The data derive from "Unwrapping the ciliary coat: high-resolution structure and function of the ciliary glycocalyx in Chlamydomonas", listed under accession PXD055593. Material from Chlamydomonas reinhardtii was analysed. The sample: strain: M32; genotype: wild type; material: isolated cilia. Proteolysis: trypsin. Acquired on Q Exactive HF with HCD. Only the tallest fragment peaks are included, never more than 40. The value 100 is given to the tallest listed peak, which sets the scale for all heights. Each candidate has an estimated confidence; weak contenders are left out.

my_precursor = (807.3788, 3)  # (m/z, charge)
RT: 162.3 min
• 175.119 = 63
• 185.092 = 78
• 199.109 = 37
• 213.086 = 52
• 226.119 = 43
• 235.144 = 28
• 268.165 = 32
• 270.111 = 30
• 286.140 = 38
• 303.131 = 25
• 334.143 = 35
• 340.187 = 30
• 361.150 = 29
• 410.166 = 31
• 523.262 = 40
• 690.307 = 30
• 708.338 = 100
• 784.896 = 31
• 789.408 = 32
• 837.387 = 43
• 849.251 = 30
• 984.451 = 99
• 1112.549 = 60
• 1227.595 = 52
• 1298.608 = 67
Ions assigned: 175.12 (y(1)), 523.26 (y(4)), 708.34 (y(6)), 837.39 (y(7)), 984.45 (y(8)), 1112.55 (y(9)), 1298.61 (y(11)), 213.09 (b(2)), 270.11 (b(3)), 690.31 (b(7)), 410.17 (b(5)-H2O), 185.09 (a(2)), 286.14 (VGE internal)
Suggested sequence: PDGGTYVGEFVADKFEGQGQYR (99%)
Chemical formula: C108H154N28O36
Error: +2.7 ppm
Matched intensity: 64%
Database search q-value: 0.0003
Protein's organism: Chlamydomonas reinhardtii
Precursor neutral mass: 2419.115 Da
Termini: one end was not made by the enzyme